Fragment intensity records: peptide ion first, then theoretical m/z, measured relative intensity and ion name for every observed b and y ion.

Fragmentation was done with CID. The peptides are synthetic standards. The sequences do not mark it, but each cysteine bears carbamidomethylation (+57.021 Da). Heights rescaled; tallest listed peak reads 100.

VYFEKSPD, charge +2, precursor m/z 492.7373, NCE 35
231.098/5% = y2
263.139/34% = b2
318.130/2% = y3
361.671/8% = y6++
410.207/9% = b3
426.219/2% = b7++
443.203/6% = y7++
446.225/6% = y4
539.250/3% = b4
575.267/13% = y5
667.345/2% = b5
722.336/100% = y6
754.377/5% = b6
885.399/4% = y7

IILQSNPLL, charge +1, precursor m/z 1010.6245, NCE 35
340.259/2% = b3
342.239/9% = y3
456.282/20% = y4
468.318/8% = b4
543.314/8% = y5
555.350/14% = b5
669.393/58% = b6
671.372/13% = y6
766.446/21% = b7
784.456/55% = y7
879.530/100% = b8
897.540/10% = y8

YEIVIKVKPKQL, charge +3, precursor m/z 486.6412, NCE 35
243.158/3% = y4++
260.160/2% = y2
293.113/29% = b2
356.739/1% = y6++
388.255/1% = y3
406.197/5% = b3
420.787/4% = y7++
477.329/8% = y8++
505.266/2% = b4
526.863/29% = y9++
583.405/100% = y10++
599.882/4% = b10++
613.403/2% = y5
618.350/4% = b5
647.926/18% = y11++
663.911/3% = b11++
712.472/4% = y6
840.567/2% = y7

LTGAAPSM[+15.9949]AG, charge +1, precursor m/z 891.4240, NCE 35
381.144/3% = y4
414.235/9% = b5
478.197/100% = y5
511.287/3% = b6
549.234/17% = y6
598.320/3% = b7
620.271/3% = y7
677.292/20% = y8
745.355/12% = b8
816.392/16% = b9

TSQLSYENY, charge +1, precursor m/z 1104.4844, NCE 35
425.167/3% = y3
430.230/9% = b4
517.262/12% = b5
588.230/16% = y4
675.262/26% = y5
680.325/43% = b6
788.346/39% = y6
809.368/77% = b7
916.405/41% = y7
923.411/100% = b8

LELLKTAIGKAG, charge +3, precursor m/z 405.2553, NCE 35
243.134/17% = b2
309.184/1% = y7++
332.193/6% = y4
349.726/1% = b6++
356.218/5% = b3
373.232/4% = y8++
385.245/3% = b7++
429.774/7% = y9++
445.277/6% = y5
469.302/3% = b4
486.316/100% = y10++
516.314/1% = y6
550.837/12% = y11++
569.863/2% = b11++
597.397/1% = b5
617.362/1% = y7

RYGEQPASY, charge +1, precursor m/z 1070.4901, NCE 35
320.172/4% = b2
377.193/6% = b3
437.203/14% = y4
506.236/100% = b4
565.262/1% = y5
634.294/40% = b5
731.347/2% = b6
751.326/2% = y7
802.384/14% = b7
889.416/38% = b8
914.389/8% = y8

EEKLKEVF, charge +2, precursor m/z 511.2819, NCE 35
166.086/100% = y1
382.239/33% = y6++
428.742/100% = b7++
446.761/100% = y7++
856.477/67% = b7

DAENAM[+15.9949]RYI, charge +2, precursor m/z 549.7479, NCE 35
187.071/7% = b2
295.165/14% = y2
316.114/9% = b3
392.195/2% = y6++
402.669/15% = b7++
430.157/6% = b4
451.266/23% = y3
456.716/25% = y7++
484.201/100% = b8++
492.234/4% = y8++
501.194/16% = b5
598.302/24% = y4
648.229/9% = b6
669.339/16% = y5
783.382/27% = y6
804.331/24% = b7
912.424/6% = y7
967.394/22% = b8

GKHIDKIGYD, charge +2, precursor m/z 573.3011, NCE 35
186.124/3% = b2
297.108/2% = y2
323.183/1% = b3
340.198/1% = b6++
354.130/2% = y3
396.740/2% = b7++
436.267/6% = b4
467.214/2% = y4
480.743/100% = y8++
506.782/25% = b9++
544.790/2% = y9++
551.294/11% = b5
595.309/6% = y5
679.389/3% = b6
710.336/16% = y6
792.473/5% = b7
823.420/24% = y7
849.494/3% = b8
960.479/17% = y8